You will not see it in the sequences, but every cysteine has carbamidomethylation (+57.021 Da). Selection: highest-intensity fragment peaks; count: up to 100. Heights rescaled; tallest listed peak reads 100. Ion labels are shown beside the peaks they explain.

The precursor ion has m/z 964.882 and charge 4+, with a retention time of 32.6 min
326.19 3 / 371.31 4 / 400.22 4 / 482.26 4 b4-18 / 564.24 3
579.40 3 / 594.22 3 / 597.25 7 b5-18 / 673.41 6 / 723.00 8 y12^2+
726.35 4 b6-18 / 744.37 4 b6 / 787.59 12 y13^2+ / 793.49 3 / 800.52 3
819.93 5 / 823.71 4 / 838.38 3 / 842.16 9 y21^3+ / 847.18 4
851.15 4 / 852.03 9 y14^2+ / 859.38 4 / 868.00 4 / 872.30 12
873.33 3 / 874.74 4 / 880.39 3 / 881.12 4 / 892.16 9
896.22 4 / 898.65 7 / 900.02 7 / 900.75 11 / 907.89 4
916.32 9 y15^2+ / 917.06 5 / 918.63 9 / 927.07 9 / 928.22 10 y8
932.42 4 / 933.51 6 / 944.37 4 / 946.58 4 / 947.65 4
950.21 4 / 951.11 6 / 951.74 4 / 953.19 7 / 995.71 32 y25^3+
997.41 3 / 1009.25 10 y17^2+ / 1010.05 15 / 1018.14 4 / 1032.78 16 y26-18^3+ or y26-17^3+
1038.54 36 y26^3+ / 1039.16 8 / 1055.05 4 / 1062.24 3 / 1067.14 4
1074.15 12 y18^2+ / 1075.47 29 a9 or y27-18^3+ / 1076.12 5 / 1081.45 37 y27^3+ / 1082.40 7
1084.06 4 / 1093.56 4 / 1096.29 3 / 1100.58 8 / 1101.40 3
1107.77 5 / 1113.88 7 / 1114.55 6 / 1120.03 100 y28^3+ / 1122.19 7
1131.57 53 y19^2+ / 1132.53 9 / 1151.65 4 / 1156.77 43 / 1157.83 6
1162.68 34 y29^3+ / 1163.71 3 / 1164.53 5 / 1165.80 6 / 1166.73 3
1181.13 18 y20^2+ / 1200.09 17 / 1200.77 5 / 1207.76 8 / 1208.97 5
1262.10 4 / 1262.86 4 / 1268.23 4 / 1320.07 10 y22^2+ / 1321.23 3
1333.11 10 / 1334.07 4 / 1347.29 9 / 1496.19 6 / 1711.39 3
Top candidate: EEIQDEEDDDDYVDEGEEEEEEEEEGPRGEKR
Confidence in the match: confident, 99%
Could also be: none close
Theoretical neutral mass: 3855.4998 Da; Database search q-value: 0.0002; Precursor neutral mass: 3855.499 Da; Order taken from the database: E1-I3, G16-E17, E25-R32

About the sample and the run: Species: Rattus norvegicus. Recorded for this sample: strain: Brown Norway; material: retina. The digest was prepared with trypsin. The mass spectrometer was LTQ Orbitrap Velos. Fragment masses are of low resolution, good to about 0.5 m/z.